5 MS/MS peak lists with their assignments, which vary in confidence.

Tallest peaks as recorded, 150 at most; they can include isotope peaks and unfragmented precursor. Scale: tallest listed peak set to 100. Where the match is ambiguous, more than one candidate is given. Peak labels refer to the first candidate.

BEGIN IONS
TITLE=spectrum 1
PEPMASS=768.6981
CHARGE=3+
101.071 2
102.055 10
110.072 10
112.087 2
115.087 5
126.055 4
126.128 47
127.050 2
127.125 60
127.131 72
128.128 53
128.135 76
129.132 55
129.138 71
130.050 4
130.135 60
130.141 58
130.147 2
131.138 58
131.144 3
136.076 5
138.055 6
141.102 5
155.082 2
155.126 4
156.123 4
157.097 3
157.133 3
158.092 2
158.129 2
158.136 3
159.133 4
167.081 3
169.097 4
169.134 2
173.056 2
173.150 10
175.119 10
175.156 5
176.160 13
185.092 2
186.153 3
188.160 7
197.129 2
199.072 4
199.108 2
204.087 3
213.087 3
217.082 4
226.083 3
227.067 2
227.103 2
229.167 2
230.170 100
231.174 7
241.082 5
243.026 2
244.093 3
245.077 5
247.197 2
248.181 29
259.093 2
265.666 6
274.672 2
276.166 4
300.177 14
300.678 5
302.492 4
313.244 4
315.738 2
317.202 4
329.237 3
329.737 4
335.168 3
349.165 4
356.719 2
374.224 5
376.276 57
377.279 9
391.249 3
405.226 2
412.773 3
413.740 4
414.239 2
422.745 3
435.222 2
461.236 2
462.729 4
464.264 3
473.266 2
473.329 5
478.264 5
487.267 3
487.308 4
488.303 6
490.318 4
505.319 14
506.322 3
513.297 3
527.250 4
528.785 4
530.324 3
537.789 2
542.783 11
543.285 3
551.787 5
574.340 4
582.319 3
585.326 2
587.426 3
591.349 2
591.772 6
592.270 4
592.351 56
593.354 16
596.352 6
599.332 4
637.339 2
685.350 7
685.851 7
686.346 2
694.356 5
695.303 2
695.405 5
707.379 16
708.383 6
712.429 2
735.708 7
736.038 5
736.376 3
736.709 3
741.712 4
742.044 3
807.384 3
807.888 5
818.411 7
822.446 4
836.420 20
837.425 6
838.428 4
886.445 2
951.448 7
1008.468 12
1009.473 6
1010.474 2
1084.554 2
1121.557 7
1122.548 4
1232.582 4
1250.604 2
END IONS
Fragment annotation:
mz,ion
102.055,immonium E
112.087,immonium R-NH3
126.128,tag reporter
127.125,tag reporter
127.131,tag reporter
128.128,tag reporter
128.135,tag reporter
129.132,tag reporter
129.138,tag reporter
130.135,tag reporter
130.141,tag reporter
130.147,tag reporter
131.138,tag reporter
131.144,tag reporter
173.056,internal GD
199.072,internal SE-H2O
217.082,internal SE
226.083,internal NE-H2O
227.067,internal DE-H2O
230.170,tag ion
231.174,tag ion 13C
241.082,internal EE-H2O
244.093,internal NE
245.077,internal DE
259.093,internal EE
265.666,b3(2+)
300.177,b4-H3PO4(2+)
300.678,b4-H3PO4(2+) 13C
317.202,b1
349.165,b4(2+)
356.719,b5-H3PO4(2+)
374.224,b2
376.276,y1
377.279,y1 13C
413.740,b6-H3PO4(2+)
414.239,b6-H3PO4(2+) 13C
462.729,b6(2+)
478.264,b7-H3PO4(2+)
487.308,y2-H2O
505.319,y2
506.322,y2 13C
513.297,b3-NH3
527.250,b7(2+)
530.324,b3
542.783,b8-H3PO4(2+)
543.285,b8-H3PO4(2+) 13C
574.340,y3-H2O
591.772,b8(2+)
592.270,b8(2+) 13C
592.351,y3
593.354,y3 13C
685.350,b11-H3PO4(2+)
685.851,b11-H3PO4(2+) 13C
686.346,b11-H3PO4(2+) 13C2
707.379,y4
708.383,y4 13C
712.429,b5-H3PO4
735.708,prec-H3PO4(3+)
736.038,prec-H3PO4(3+) 13C
736.376,prec-H3PO4(3+) 13C2
736.709,prec-H3PO4(3+) 13C3
807.384,b13-H3PO4(2+)
807.888,b13-H3PO4(2+) 13C
818.411,y5-H2O
836.420,y5
837.425,y5 13C
838.428,y5 13C2
951.448,y6
1008.468,y7
1009.473,y7 13C
1010.474,y7 13C2
1084.554,b8-H3PO4
1121.557,y8
1122.548,y8 13C
1232.582,y9-H2O
1250.604,y9
Peptide matches:
1. (tmt)-SGRS(ph)LNEELGDEDSEK(tmt) at M+1	near certain
Mods: a TMT 6/10/11-plex tag on the N-terminus, phosphorylation on S4 and a TMT 6/10/11-plex tag on K16; Species: Homo sapiens

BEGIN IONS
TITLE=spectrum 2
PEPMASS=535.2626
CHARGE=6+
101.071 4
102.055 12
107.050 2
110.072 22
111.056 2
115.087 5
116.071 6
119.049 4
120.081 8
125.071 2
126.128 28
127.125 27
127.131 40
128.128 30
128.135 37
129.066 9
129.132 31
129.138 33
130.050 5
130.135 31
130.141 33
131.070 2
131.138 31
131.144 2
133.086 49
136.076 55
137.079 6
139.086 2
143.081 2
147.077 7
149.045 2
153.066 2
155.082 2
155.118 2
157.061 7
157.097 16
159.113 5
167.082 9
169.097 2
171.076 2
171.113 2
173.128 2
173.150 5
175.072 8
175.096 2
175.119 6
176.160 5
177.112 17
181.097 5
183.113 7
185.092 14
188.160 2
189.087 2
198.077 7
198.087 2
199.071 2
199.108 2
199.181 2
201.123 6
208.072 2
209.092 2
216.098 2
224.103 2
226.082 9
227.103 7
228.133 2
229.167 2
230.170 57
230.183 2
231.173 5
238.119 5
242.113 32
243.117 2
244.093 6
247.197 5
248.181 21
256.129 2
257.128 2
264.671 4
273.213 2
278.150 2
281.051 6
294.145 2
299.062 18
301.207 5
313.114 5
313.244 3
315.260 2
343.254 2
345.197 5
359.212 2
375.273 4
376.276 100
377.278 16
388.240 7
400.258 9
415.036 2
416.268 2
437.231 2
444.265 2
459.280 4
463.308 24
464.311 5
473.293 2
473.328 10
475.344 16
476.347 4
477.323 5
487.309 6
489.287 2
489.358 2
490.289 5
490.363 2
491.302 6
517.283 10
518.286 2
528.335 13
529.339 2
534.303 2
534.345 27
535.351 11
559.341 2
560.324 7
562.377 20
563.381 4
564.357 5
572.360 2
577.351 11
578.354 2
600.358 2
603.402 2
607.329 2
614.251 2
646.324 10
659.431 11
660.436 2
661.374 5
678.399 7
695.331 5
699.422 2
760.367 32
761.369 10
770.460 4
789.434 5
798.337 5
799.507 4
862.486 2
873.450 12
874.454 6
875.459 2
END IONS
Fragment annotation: none made
Peptide matches: unknown

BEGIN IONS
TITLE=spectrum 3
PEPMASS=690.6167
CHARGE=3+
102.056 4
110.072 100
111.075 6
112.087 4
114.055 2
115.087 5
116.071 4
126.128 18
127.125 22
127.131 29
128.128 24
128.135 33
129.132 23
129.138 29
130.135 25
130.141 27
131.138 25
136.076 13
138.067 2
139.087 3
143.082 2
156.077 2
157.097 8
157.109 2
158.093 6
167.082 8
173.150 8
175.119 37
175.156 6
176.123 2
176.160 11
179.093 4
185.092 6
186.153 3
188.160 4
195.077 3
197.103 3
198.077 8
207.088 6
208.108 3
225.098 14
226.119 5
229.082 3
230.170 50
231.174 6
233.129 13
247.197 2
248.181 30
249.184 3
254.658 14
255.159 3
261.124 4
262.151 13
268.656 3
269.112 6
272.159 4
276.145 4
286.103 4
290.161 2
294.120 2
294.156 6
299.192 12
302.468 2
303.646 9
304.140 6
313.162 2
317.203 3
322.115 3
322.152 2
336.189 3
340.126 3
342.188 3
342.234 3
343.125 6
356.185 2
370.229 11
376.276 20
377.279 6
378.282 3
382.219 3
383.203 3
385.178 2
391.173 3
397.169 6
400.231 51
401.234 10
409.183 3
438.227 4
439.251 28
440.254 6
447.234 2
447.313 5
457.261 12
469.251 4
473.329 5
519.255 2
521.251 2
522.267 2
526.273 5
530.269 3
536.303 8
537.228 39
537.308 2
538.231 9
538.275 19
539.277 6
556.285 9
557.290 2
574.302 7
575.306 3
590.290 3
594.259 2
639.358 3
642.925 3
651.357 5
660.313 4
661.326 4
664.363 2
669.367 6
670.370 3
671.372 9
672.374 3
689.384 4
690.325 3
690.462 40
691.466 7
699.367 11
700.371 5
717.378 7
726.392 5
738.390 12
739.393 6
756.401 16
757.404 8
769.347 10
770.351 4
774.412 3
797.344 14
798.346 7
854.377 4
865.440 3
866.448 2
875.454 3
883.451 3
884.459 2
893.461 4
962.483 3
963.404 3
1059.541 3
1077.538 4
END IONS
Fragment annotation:
mz,ion
110.072,immonium H
111.075,immonium H 13C
112.087,immonium R-NH3
126.128,tag reporter
127.125,tag reporter
127.131,tag reporter
128.128,tag reporter
128.135,tag reporter
129.132,tag reporter
129.138,tag reporter
130.135,tag reporter
130.141,tag reporter
131.138,tag reporter
136.076,immonium Y
157.109,y1-H2O
158.093,y1-NH3
175.119,y1
176.123,y1 13C
230.170,tag ion
231.174,tag ion 13C
304.140,internal PSH-H2O
322.152,internal PSH
370.229,b2-H3PO4
382.219,y3-H2O
383.203,y3-NH3
397.169,b1
400.231,y3
401.234,y3 13C
409.183,internal PSHS
447.234,y8-H3PO4(2+)
469.251,y4-H3PO4
522.267,internal PSHSL
537.228,b3-H3PO4
538.231,b3-H3PO4 13C
556.285,y5-H3PO4
557.290,y5-H3PO4 13C
669.367,y6-H3PO4
670.370,y6-H3PO4 13C
756.401,y7-H3PO4
757.404,y7-H3PO4 13C
797.344,b5-H3PO4
798.346,b5-H3PO4 13C
854.377,y7
893.461,y8-H3PO4
1077.538,y10-H3PO4
Peptide matches:
1. (tmt)-S(ph)AS(ph)PYPSHSLSS(ph)PQR	likely
2. (tmt)-SAS(ph)PY(ph)PSHSLSS(ph)PQR	long shot
3. (tmt)-S(ph)ASPYPS(ph)HSLSS(ph)PQR	long shot
Species: Homo sapiens

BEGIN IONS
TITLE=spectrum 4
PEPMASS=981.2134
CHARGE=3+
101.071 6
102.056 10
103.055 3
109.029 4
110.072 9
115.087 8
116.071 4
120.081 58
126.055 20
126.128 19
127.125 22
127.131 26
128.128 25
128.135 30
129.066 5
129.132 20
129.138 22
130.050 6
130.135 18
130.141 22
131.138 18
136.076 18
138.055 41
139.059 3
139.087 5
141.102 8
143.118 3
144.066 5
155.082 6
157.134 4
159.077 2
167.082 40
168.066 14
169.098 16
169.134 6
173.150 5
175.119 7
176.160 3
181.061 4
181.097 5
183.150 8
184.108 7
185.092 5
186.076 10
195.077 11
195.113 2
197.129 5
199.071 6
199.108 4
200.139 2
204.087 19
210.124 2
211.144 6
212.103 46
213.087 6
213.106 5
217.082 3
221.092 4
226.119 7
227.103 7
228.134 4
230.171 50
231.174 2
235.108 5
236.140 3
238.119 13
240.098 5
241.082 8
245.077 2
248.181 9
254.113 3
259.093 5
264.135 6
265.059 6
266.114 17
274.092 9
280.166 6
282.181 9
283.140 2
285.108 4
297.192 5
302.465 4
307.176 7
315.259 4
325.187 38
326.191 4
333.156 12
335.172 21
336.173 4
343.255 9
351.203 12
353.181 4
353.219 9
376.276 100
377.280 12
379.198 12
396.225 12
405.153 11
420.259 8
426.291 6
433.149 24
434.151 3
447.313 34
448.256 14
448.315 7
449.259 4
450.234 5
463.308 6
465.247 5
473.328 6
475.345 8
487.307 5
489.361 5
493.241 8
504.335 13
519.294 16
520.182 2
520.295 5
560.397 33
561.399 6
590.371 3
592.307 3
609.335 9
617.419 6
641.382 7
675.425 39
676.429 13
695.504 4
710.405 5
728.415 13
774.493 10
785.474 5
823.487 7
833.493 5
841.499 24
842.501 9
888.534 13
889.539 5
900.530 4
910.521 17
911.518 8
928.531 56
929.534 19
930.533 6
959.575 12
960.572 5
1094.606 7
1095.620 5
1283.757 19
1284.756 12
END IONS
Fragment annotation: none made
Peptide matches: not identified

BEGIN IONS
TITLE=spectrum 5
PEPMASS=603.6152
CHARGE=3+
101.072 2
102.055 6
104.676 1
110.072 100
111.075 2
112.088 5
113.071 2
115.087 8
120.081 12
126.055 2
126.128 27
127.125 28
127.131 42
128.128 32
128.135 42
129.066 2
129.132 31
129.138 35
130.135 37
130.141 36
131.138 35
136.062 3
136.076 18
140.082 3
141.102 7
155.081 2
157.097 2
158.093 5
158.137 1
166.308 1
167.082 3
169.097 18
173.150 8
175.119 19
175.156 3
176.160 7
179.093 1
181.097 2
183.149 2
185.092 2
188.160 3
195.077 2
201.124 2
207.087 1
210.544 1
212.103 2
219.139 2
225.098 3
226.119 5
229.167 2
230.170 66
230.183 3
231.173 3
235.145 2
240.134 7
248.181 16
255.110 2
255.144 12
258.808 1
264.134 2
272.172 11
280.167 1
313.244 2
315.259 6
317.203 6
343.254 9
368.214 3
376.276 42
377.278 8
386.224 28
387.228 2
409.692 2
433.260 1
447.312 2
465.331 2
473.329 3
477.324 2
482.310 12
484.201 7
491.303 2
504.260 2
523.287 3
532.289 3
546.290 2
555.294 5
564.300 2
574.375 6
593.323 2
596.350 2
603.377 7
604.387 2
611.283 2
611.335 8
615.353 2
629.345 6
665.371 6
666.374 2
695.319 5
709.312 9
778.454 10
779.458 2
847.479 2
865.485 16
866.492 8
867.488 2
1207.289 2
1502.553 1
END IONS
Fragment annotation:
mz,ion
101.072,immonium Q
110.072,immonium H
111.075,immonium H 13C
112.088,immonium R-NH3
126.128,tag reporter
127.125,tag reporter
127.131,tag reporter
128.128,tag reporter
128.135,tag reporter
129.132,tag reporter
129.138,tag reporter
130.135,tag reporter
130.141,tag reporter
131.138,tag reporter
158.093,y1-NH3
175.119,y1
201.124,internal SL
207.087,internal HS-H2O
212.103,internal NP
225.098,internal HS
226.119,internal PQ
230.170,tag ion
231.173,tag ion 13C
255.144,y2-NH3
272.172,y2
317.203,b1
386.224,b2-H3PO4
387.228,b2-H3PO4 13C
482.310,y4
484.201,b2
596.350,y5
611.335,b4-H3PO4
665.371,y6-H3PO4
666.374,y6-H3PO4 13C
709.312,b4
778.454,y7-H3PO4
779.458,y7-H3PO4 13C
865.485,y8-H3PO4
866.492,y8-H3PO4 13C
867.488,y8-H3PO4 13C2
Peptide matches:
1. (tmt)-SS(ph)PQHSLS(ph)NPLPR	very likely
Mods: a TMT 6/10/11-plex tag on the N-terminus, phosphorylation on S2 and phosphorylation on S8; Species: Homo sapiens

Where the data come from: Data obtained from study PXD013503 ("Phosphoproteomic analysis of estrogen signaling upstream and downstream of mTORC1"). The sample comes from Homo sapiens. The mass spectrometer used for acquisition was Q Exactive.